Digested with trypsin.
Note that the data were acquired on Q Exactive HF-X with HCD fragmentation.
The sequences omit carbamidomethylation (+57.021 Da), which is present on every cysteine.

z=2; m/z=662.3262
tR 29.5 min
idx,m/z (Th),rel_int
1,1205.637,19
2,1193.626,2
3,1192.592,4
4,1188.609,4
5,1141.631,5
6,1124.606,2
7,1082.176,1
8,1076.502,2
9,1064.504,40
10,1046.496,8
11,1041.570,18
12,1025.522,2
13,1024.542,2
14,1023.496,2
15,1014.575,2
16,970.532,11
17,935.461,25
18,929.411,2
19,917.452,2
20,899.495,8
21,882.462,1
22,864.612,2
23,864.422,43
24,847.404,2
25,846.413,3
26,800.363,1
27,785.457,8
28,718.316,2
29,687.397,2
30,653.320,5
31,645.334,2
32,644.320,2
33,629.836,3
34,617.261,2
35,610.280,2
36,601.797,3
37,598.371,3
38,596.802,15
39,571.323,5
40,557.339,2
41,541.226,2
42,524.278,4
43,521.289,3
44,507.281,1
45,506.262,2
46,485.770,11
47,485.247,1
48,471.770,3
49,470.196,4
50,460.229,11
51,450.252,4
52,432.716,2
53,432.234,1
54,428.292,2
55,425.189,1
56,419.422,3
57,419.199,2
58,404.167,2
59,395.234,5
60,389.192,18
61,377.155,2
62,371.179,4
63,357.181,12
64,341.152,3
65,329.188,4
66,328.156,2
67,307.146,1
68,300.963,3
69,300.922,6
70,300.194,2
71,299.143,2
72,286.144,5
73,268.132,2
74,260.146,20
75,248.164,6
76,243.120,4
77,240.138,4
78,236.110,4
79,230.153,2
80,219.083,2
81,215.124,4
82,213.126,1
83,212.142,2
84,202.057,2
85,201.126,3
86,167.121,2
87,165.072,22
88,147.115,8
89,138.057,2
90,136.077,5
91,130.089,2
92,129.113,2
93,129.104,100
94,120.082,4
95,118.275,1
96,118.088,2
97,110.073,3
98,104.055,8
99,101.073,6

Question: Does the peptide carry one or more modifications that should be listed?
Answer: No, nothing to report.

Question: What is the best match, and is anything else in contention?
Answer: MKEAPNEEFTK
Confidence: 99%
Also possible: none

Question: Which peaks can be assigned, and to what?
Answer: 104.055 = imm(M), 120.082 = imm(F), 129.104 = y1-H2O, 130.089 = y1-NH3, 147.115 = y1, 230.153 = y2-H2O, 243.120 = b2-NH3, 248.164 = y2, 260.146 = b2, 329.188 = int(KEA), 341.152 = int(PNE), 371.179 = b3-H2O, 389.192 = b3, 395.234 = y3, 432.234 = a4, 432.716 = y7++, 460.229 = b4, 470.196 = int(PNEE), 506.262 = y4-H2O, 524.278 = y4, 596.802 = y10++, 617.261 = int(PNEEF), 653.320 = y5, 718.316 = int(PNEEFT), 800.363 = b7, 846.413 = y7-H2O, 847.404 = y7-NH3, 864.422 = y7, 917.452 = y8-H2O, 929.411 = b8, 935.461 = y8, 1046.496 = y9-H2O, 1064.504 = y9, 1076.502 = b9, 1192.592 = y10

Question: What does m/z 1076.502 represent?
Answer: Identity of m/z 1076.502: b9 - the first 9 residues (MKEAPNEEF), charge 1+.

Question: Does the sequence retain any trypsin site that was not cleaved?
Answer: 1, namely after K2.

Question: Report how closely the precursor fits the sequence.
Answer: Taking 662.3161 as the calculated m/z, the error equals +15.2 ppm.

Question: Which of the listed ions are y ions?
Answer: y1, y2, y3, y4, y5, y7, y8, y9 and y10.